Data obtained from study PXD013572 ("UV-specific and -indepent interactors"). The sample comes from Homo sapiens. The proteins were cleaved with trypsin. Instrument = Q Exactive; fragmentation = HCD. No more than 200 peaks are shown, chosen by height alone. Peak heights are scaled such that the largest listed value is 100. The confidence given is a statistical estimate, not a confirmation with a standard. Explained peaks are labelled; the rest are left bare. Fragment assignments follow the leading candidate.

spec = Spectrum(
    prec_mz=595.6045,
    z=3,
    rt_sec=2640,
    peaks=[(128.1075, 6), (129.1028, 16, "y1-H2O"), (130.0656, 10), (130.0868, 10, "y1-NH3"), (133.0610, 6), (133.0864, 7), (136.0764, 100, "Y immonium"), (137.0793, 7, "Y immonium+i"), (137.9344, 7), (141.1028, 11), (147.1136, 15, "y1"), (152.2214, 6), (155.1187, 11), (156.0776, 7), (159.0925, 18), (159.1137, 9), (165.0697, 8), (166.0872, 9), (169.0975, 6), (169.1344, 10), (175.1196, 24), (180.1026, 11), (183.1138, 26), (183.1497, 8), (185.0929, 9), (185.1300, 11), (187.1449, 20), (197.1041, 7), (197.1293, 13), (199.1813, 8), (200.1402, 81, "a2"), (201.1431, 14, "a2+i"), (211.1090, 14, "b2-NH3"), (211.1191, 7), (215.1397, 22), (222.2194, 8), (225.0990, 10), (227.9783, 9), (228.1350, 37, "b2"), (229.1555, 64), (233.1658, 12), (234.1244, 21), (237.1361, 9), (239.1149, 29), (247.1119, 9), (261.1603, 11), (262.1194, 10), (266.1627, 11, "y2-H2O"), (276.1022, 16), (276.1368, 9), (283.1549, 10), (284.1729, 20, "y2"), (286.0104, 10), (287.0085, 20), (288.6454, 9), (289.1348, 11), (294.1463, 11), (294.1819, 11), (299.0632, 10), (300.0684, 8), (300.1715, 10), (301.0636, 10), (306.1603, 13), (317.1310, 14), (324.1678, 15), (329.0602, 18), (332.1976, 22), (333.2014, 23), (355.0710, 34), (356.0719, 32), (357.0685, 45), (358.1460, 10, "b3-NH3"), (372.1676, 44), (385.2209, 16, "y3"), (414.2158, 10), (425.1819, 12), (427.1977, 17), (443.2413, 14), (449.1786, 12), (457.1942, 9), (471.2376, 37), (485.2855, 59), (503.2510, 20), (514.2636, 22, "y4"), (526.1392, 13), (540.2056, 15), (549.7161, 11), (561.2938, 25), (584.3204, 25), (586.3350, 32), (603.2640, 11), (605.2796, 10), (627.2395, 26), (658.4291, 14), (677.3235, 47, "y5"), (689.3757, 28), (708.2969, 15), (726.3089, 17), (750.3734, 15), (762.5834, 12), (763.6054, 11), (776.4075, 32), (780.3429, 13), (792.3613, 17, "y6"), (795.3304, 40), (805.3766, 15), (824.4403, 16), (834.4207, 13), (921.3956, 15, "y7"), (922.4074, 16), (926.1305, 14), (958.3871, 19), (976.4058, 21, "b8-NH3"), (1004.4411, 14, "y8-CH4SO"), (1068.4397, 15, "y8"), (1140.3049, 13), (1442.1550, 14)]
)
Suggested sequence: NLM(ox)QTLM(ox)EDYETHK, confident, 99%
Mods: oxidation on M3 and oxidation on M7; Theoretical neutral mass: 1783.7757 Da; Precursor mass error: +8.9 ppm; Neutral mass: 1783.792 Da